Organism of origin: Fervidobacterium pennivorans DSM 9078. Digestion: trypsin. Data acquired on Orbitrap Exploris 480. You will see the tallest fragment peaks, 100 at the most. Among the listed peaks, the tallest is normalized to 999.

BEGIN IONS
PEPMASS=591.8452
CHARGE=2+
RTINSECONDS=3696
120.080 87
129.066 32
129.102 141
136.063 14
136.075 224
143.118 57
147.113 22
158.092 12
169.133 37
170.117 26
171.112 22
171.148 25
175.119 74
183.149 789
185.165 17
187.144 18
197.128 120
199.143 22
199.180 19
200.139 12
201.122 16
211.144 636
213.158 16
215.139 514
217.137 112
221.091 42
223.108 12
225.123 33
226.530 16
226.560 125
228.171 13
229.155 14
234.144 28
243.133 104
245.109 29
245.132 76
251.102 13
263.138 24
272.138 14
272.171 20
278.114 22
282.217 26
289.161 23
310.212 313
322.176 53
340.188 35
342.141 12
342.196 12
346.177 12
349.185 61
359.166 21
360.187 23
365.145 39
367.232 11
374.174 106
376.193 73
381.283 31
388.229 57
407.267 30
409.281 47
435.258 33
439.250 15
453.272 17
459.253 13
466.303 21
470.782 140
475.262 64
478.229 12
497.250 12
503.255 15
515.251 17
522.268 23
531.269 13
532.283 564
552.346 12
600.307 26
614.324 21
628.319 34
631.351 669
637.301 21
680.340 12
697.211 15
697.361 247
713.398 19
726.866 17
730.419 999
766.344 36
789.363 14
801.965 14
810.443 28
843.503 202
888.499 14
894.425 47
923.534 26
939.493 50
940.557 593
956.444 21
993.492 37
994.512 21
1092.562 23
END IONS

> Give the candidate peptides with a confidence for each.
EIPIVVGVSNR
Probability: 99%

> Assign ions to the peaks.
y7 (730.42), IP-CO internal (183.15), y6 (631.35), IP internal (211.14), y9 (940.56), y5 (532.28), a2 (215.14), PIV internal (310.21), y8 (843.50), y9++ (470.78), b2 (243.13), y1 (175.12), y3 (376.19), y4 (475.26), b3-H2O (322.18), PIVV internal (409.28), b3 (340.19), b4-H2O (435.26), b2-H2O (225.12), y9-NH3 (923.53), VV-CO internal (171.15), y2 (289.16), VV internal (199.14), PIVVG internal (466.30), y3-NH3 (359.17), y6-NH3 (614.32), y7-NH3 (713.40), IV-CO internal (185.17), y5-NH3 (515.25), b4 (453.27), IV internal (213.16), y2-NH3 (272.14), y1-NH3 (158.09)
Likely also present: MLEIPPDVGGR [z=2] - b2 (245.13), b3 (374.17), y4 (388.23), y5 (503.26), y6 (600.31), y7 (697.36), y8 (810.44), y9 (939.49)